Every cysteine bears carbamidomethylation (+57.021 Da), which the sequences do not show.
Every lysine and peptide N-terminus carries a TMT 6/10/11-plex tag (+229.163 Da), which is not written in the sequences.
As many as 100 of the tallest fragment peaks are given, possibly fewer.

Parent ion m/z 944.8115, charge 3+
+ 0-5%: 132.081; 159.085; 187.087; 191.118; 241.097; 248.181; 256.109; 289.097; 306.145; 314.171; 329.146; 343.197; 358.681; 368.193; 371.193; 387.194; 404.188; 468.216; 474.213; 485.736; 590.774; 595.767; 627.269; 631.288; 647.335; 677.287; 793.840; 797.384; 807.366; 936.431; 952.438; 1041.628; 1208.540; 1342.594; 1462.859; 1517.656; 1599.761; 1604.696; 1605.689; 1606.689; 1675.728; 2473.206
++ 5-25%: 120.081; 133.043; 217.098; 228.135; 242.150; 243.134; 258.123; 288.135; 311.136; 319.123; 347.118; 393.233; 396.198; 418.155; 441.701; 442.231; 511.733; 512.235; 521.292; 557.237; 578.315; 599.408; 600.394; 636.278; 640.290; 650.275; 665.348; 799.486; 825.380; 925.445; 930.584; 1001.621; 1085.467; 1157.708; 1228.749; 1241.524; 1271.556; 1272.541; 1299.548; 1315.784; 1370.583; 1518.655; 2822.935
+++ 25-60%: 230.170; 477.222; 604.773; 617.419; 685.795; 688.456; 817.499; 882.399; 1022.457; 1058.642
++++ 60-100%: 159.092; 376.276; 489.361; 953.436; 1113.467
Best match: YQGSCGACWAFSAVGALEAQLK
Match confidence: firm
Modifications: only the fixed ones; Intensity explained: 78%; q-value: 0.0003; From protein: Cathepsin S (CTSS, P25774); Location: 132-153; Protein's organism: Homo sapiens; Observed mass: 2831.413 Da
Annotated peaks: y1 (376.276), y2 (489.361), y3 (617.419), y4 (688.456), y5 (817.499), y6 (930.584), y7 (1001.621), y8 (1058.642), y9 (1157.708), y10 (1228.749), y11 (1315.784), y12 (1462.859), b1 (393.233), b2 (521.292), b3 (578.315), b4 (665.348), b5 (825.380), b6 (882.399), b7 (953.436), b8 (1113.467), b9 (1299.548), b10 (1370.583), b11 (1517.656), b12 (1604.696), b13 (1675.728), y3-H2O (599.408), y3-NH3 (600.394), y5-H2O (799.486), b4-H2O (647.335), b5-H2O (807.366), a5 (797.384), a7 (925.445), a8 (1085.467), a9 (1271.556), a10 (1342.594), internal AVG (228.135), internal QL (242.150), internal LE (243.134), internal WA (258.123), internal AFS-H2O (288.135), internal CGA (289.097), internal AFS (306.145), internal EAQ-H2O (311.136), internal ALE (314.171), internal CW-CO (319.123), internal EAQ (329.146), internal CW (347.118), internal GALE (371.193), internal ACW (418.155), internal LEAQ (442.231), immonium F (120.081), immonium C(cam) (133.043), immonium W (159.092), tag ion (230.170), b12 isotope (1605.689), b12 2nd isotope (1606.689)

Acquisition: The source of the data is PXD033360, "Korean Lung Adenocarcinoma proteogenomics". The sample was taken from Homo sapiens. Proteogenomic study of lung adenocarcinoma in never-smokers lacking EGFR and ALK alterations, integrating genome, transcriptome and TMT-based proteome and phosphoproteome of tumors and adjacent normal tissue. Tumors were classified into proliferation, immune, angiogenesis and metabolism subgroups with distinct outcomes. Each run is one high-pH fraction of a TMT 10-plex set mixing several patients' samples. Conditions of this sample: material: lung tissue; clinical group: never-smoker lung adenocarcinoma without EGFR or ALK alteration; extract: tryptic peptides, high-pH reversed-phase fraction, global proteome; fraction: 11. The protein sample was treated with trypsin for digestion. The instrument was Q Exactive, and the fragmentation method was HCD.